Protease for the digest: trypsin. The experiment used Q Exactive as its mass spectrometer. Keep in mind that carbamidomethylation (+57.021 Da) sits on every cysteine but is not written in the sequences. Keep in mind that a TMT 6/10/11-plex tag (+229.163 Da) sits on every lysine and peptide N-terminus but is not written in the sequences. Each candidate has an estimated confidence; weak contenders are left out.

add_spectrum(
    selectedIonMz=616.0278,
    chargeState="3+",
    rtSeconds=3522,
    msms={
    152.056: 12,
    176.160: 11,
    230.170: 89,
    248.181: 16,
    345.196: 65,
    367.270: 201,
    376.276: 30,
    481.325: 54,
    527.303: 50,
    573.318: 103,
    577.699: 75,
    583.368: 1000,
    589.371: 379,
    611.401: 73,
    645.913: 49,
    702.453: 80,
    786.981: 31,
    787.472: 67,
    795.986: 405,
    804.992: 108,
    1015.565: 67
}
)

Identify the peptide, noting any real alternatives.
DLS[Phospho]FLLDKK
Probability: 99%
Next best: none

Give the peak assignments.
230.170 [cleaved tag], 345.196 [b1], 367.270 [y2^2+], 376.276 [y1], 481.325 [y4^2+], 527.303 [b3-H3PO4], 583.368 [p-H3PO4^3+], 611.401 [y6^2+], 645.913 [y7-H3PO4^2+], 702.453 [y8-H3PO4^2+], 1015.565 [b7-H3PO4]

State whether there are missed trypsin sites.
No cut occurred after K8, so the count is 1.

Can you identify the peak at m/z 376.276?
Peak m/z 376.276 -> y1: the last residue (K), charge 1+.

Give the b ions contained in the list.
b1.